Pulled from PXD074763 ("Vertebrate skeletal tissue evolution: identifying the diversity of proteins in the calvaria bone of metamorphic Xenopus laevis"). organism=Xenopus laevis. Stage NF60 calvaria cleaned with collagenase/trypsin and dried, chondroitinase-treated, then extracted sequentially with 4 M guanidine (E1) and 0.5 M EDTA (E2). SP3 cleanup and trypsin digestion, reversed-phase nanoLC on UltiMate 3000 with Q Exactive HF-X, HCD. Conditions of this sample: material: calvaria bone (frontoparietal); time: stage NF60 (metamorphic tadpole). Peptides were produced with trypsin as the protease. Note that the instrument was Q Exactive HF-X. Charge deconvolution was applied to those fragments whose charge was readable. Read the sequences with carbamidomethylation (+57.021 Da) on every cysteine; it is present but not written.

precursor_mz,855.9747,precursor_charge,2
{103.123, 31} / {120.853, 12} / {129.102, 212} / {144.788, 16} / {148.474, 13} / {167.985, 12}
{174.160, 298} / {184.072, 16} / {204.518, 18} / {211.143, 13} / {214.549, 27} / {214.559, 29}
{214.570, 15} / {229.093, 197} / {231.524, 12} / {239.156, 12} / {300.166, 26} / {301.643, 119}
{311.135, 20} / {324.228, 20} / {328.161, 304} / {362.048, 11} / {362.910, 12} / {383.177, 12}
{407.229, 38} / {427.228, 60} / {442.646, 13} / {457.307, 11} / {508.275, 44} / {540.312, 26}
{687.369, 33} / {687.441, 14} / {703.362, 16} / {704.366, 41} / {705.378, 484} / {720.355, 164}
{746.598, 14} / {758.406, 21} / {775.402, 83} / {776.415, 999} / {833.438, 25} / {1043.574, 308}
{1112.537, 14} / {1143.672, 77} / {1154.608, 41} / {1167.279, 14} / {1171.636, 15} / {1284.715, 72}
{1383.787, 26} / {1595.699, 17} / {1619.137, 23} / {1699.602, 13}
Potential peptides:
* NNVVLQPLLPDTPYK (99%)
Mods: none
Error: -0.2 ppm
Matched intensity: 38%
Residues the ladder does not order: P7-L8, P10-D11, P13-K15
Explained peaks: 407.229 is y3 +PYK, 508.275 is y4 +T, 720.355 is y6 +PD, 833.438 is y7 +L, 1043.574 is y9 +PL, 1171.636 is y10 +Q, 1284.715 is y11 +L, 1383.787 is y12 +V, 229.093 is b2 +NN, 328.161 is b3 +V, 427.228 is b4 +V, 540.312 is b5 +L, 129.102 is y1-H2O, 1154.608 is y10-NH3, 311.135 is b3-NH3, 300.166 is a3, 324.228 is int. PLL